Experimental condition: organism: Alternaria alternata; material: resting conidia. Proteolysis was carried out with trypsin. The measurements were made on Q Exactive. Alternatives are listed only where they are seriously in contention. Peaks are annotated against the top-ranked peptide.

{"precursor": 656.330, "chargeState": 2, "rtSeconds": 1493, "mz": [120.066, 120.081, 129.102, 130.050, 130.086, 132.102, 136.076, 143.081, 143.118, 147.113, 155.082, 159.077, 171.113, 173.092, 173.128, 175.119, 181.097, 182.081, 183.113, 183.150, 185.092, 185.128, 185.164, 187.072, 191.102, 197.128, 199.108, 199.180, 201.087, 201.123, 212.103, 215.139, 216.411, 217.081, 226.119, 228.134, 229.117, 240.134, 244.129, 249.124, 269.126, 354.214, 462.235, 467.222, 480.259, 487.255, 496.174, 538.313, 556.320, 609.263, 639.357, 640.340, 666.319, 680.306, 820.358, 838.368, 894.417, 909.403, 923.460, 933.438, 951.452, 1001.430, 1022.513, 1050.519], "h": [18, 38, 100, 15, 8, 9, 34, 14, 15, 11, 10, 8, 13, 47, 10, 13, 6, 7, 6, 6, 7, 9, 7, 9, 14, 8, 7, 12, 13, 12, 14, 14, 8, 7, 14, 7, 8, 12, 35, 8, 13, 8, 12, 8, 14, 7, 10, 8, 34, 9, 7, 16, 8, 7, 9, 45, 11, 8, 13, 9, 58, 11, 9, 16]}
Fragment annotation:
- 951.452: b10
- 173.092: y2-H2O
- 838.368: b9
- 244.129: y3-H2O
- 120.066: y1
- 1050.519: b11
- 212.103: b3-H2O
- 480.259: b5
- 191.102: y2
- 923.460: a10
- 820.358: b9-H2O
- 933.438: b10-H2O
- 666.319: b7
- 159.077: b2
- 467.222: b10-H2O++
Best candidate: GTALHGEGDLVAAT
Probability correct: 99%
Mods: none; Theoretical neutral mass: 1310.6466 Da; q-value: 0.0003; Order not fixed by the main ion series: G1-T2, A3-H5, G6-E7, G8-D9